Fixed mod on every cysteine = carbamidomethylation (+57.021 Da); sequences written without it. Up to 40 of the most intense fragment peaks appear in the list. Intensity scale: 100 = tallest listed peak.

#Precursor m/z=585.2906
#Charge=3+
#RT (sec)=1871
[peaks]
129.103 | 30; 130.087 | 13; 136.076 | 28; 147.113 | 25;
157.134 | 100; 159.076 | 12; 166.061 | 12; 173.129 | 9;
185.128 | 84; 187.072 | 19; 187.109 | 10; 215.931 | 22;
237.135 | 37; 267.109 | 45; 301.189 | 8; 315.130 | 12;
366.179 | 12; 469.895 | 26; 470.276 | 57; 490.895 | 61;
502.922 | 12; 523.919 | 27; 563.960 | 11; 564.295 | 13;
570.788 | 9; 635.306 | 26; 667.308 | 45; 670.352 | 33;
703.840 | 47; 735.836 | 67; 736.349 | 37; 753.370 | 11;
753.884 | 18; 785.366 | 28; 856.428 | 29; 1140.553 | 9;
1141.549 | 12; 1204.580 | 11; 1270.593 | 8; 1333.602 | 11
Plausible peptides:
  ALVHESIYDRFM(ox)EK - probable
Monoisotopic mass: 1752.8505 Da | Precursor mass error: -0.3 ppm | Share of listed intensity explained: 60% | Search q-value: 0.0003 | Order taken from the database: A1-L2, S6-E13
Assigned peaks: 129.103 = y1-18; 130.087 = y1-17; 136.076 = imm. Y; 147.113 = y1; 157.134 = a2; 185.128 = b2; 366.179 = internal VHE; 490.895 = y11^3; 523.919 = y12^3; 563.960 = precursor-64^3; 564.295 = precursor-64^3 iso1; 635.306 = y10-64^2; 667.308 = y10^2; 703.840 = y11-64^2; 735.836 = y11^2; 753.370 = y12-64^2; 785.366 = y12^2; 1204.580 = y9; 1333.602 = y10

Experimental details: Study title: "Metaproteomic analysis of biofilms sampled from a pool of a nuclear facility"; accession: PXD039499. Recorded for this sample: organism: biofilm bacterial community (Sphingomonas, Caulobacter, Acidovorax); material: biofilm scraped from pool wall; setting: storage pool for radioactive materials in a nuclear facility. Proteins were digested with trypsin. Measured on Q Exactive HF.